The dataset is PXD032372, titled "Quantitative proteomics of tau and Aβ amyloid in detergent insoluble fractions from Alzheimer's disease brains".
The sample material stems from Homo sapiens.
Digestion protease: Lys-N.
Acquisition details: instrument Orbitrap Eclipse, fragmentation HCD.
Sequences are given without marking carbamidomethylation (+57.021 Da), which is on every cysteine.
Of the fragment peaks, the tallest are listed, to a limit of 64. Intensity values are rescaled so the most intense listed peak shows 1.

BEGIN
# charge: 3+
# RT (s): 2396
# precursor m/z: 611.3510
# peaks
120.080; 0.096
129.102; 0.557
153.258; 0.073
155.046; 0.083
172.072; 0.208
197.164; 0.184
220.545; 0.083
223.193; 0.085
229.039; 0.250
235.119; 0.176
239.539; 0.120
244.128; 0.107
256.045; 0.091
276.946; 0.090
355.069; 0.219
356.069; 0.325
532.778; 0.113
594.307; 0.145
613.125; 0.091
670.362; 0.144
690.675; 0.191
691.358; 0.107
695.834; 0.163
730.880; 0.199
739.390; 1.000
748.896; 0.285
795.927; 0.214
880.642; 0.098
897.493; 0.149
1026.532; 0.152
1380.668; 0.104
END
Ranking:
#1 KILPPEKEGGLPRQVGN (probable, 90%)
PTMs: none | Precursor error: -0.2 ppm | Matched intensity: 35% | Backbone bonds with an ion: 5 of 16 | Species: Homo sapiens | Precursor neutral mass: 1831.031 Da
Annotation:
y14++	739.390
y15++	795.927
y2-H2O+	172.072
y14-NH3++	730.880
y10+	1026.532
y9+	897.493
y6+	670.362